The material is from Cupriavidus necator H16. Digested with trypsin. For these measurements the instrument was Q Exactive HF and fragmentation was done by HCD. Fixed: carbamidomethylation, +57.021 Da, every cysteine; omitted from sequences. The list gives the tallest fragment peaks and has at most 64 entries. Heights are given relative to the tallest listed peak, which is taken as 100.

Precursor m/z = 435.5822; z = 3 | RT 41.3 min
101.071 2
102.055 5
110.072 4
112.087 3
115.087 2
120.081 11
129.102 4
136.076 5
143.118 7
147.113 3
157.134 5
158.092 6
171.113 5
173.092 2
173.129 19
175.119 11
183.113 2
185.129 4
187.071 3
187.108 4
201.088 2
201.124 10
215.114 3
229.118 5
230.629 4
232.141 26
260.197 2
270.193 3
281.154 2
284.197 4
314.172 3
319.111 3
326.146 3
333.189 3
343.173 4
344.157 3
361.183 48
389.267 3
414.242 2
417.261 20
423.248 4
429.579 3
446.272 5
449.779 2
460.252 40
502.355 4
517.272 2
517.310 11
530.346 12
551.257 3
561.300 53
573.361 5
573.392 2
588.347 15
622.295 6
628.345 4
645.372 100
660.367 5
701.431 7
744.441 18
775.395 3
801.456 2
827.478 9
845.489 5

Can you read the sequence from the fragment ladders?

Precursor neutral mass is 1303.725 Da (m/z 435.5822, charge state 3+).

Reading from the C-terminal end, the y series starts at water plus a proton (19.018):
y1 175.119: +156.101 = R
y2 232.141: +57.022 = G
y3 361.183: +129.042 = E
y4 460.252: +99.069 = V
y5 561.300: +101.048 = T
y6 660.367: +99.067 = V
y7 775.395: +115.028 = D
MH+ minus the last y ion: 529.34 = a stretch of undetermined residues

b series, read from the N-terminus, beginning at a proton (1.007):
b2 270.193: +269.186 = a mass that would fit L/I + R
b3 417.261: +147.068 = F
b4 530.346: +113.085 = L/I
b5 645.372: +115.026 = D
b6 744.441: +99.069 = V
b7 845.489: +101.048 = T

Together the steps give [269.186 Da]FLDVTVEGR, with each open stretch written as its mass. L stands for leucine or isoleucine, which have the same mass.

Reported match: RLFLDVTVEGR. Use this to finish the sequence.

269.186 Da is RL, whose residues add up to 269.185.
Its calculated mass is 1303.725 Da, and the precursor gives 1303.725.

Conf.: 0.99
Ion assignments:
y1 175.119
y2 232.141
y3 361.183
y4 460.252
y4^2 230.629
y5 561.300
y5^2 281.154
y6 660.367
y7 775.395
b2 270.193
b3 417.261
b4 530.346
b5 645.372
b6 744.441
b7 845.489
b7^2 423.248
y1-NH3 158.092
y2-NH3 215.114
y3-H2O 343.173
y3-NH3 344.157
b5-NH3 628.345
b7-H2O 827.478
b7-H2O^2 414.242
a3 389.267
p-H2O^3 429.579
internal VT-CO 173.129
internal VT-H2O 183.113
internal EG 187.071
internal VT 201.124
internal LD 229.118
Imm-E 102.055
Imm-R-NH3 112.087
Imm-F 120.081